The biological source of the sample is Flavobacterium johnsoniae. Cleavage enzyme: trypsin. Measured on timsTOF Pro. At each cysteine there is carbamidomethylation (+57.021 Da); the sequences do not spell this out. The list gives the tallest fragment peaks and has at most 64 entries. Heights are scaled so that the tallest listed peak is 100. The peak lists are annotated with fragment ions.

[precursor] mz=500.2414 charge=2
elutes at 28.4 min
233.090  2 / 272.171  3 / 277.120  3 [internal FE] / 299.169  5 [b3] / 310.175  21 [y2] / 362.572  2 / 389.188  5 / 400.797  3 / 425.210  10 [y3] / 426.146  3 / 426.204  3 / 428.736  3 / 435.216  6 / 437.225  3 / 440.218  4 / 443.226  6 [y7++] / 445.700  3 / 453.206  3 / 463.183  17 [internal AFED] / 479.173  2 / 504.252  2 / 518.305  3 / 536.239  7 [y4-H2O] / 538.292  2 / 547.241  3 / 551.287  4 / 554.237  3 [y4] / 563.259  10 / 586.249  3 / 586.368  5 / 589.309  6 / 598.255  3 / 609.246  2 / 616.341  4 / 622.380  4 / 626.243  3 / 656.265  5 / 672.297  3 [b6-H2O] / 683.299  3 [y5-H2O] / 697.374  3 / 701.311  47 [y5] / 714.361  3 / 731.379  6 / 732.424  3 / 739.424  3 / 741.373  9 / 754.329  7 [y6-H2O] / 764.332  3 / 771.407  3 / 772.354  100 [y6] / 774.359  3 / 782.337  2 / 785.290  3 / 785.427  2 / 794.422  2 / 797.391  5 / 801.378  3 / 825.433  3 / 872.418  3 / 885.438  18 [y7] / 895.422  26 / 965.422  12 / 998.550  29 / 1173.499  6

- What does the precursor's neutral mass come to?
  998.468 Da, i.e. (m/z − 1.00728) × 2.

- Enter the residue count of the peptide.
  8 residues in total.

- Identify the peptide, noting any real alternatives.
  NLAFEDYK (0.99)

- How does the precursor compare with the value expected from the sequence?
  m/z (calc) = 500.2427; error = -2.7 ppm.